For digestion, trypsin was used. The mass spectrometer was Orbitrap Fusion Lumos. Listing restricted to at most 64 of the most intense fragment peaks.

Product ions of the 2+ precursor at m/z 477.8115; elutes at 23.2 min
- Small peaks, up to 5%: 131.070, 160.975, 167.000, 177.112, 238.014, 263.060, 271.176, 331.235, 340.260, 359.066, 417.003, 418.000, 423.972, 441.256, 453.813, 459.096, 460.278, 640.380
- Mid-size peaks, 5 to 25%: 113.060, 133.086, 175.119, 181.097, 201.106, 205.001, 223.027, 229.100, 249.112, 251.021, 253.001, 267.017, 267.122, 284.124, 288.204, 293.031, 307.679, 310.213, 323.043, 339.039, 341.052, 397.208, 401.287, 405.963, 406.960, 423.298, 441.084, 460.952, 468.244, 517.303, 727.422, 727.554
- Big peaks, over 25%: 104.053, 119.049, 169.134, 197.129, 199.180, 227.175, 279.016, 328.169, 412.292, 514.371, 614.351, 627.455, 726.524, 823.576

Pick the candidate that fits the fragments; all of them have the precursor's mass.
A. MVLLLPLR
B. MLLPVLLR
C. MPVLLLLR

Choose C, MPVLLLLR. How many b and y ions does each candidate match? 4 for A, 5 for B and 11 for C.

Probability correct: 99%
Peak labels: 104.053 (immonium M); 169.134 (internal PV-CO); 175.119 (y1); 197.129 (internal PV); 199.180 (internal LL-CO); 201.106 (a2); 227.175 (internal LL); 229.100 (b2); 271.176 (y2-NH3); 288.204 (y2); 310.213 (internal PVL); 328.169 (b3); 340.260 (internal LLL); 401.287 (y3); 412.292 (y7 2+); 423.298 (internal PVLL); 441.256 (b4); 514.371 (y4); 627.455 (y5); 726.524 (y6); 823.576 (y7)